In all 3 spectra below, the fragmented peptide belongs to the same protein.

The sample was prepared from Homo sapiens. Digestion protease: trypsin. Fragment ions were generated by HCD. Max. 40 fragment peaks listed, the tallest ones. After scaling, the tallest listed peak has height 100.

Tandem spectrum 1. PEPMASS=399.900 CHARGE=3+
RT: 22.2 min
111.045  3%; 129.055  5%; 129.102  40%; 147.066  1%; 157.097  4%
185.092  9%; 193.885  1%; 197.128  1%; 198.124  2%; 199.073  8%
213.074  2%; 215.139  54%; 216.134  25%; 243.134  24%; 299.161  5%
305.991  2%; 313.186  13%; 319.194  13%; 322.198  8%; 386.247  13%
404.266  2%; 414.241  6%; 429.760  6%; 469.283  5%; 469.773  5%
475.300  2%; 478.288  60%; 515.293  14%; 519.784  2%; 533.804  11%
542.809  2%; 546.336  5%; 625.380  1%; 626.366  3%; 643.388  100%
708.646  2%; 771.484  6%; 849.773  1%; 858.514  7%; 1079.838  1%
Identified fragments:
404.27 → y3 +TRK
475.30 → y4 +A
546.34 → y5 +A
643.39 → y6 +P
322.20 → y6++
771.48 → y7 +K
386.25 → y7++
858.51 → y8 +S
429.76 → y8++
478.29 → y9++ +P
319.19 → y9+++
542.81 → y10++ +E
243.13 → b2 +IE
129.10 → y1-H2O
625.38 → y6-H2O
626.37 → y6-NH3
469.28 → y9-H2O++
469.77 → y9-NH3++
533.80 → y10-H2O++
215.14 → a2
157.10 → internal PS-CO
185.09 → internal PS
198.12 → internal SK-H2O
216.13 → internal SK
313.19 → internal PSK
Possible peptides: {"IEPSKPAATRK": "highly likely"}

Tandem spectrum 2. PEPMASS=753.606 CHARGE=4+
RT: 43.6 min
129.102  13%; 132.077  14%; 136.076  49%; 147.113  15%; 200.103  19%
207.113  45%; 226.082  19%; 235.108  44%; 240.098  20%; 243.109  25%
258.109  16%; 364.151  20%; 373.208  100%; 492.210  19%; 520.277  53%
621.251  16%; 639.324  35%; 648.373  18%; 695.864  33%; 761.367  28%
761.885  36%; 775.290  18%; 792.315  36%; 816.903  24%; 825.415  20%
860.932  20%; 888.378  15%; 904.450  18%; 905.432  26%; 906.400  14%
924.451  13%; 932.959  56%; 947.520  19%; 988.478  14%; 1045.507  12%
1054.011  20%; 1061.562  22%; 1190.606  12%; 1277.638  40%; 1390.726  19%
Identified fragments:
147.11 → y1 +K
373.21 → y3 +PE
520.28 → y4 +F
648.37 → y5 +K
947.52 → y8 +GEL
1061.56 → y9 +N
1190.61 → y10 +E
1277.64 → y11 +S
639.32 → y11++
1390.73 → y12 +L
695.86 → y12++
825.42 → y14++ +QM
860.93 → y15++ +A
904.45 → y16++ +S
932.96 → y17++ +G
1054.01 → y19++ +NQ
235.11 → b2 +YA
364.15 → b3 +E
492.21 → b4 +Q
621.25 → b5 +E
792.32 → b7 +NG
129.10 → y1-H2O
816.90 → y14-NH3++
924.45 → y17-NH3++
988.48 → y18-NH3++
1045.51 → y19-NH3++
775.29 → b7-NH3
888.38 → b8-NH3
207.11 → a2
200.10 → internal AQ
240.10 → internal EQ-H2O
243.11 → internal NQ
258.11 → internal EQ
136.08 → imm(Y)
Possible peptides: {"YAEQENGINQGSAQMLSENGELKFPEK": "almost certain"}

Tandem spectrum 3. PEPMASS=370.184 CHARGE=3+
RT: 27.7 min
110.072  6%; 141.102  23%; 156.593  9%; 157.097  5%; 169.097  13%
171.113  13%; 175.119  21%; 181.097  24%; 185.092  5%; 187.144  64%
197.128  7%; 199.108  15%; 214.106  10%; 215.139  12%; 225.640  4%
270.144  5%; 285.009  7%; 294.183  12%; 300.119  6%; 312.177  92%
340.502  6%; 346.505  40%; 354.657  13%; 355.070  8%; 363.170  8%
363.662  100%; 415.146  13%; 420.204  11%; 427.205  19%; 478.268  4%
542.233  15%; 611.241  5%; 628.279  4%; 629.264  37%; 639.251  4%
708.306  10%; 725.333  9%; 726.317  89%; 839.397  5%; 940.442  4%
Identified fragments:
175.12 → y1 +R
312.18 → y2 +H
156.59 → y2++
427.21 → y3 +N[+0.9840]
214.11 → y3++
542.23 → y4 +D
629.26 → y5 +S
726.32 → y6 +P
363.66 → y6++
839.40 → y7 +L
420.20 → y7++
940.44 → y8 +T
346.51 → y9+++ +P
169.10 → b2 +AP
270.14 → b3 +T
708.31 → y6-H2O
354.66 → y6-H2O++
141.10 → a2
157.10 → internal PS-CO
171.11 → internal PT-CO
181.10 → internal PT-H2O
185.09 → internal PS
187.14 → internal TL-CO
197.13 → internal TL-H2O
199.11 → internal PT
215.14 → internal TL
300.12 → internal PSD
415.15 → internal PSDN[+0.9840]
110.07 → imm(H)
Possible peptides: {"APTLPSDN[+0.9840]HR": "almost certain"}

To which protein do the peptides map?
Ataxin-1 (ATXN1, P54253).

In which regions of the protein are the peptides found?
APTLPSDNHR (30-39), YAEQENGINQGSAQMLSENGELKFPEK (723-749), IEPSKPAATRK (761-771).

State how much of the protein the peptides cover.
They account for 48 of the protein's 815 residues (6%).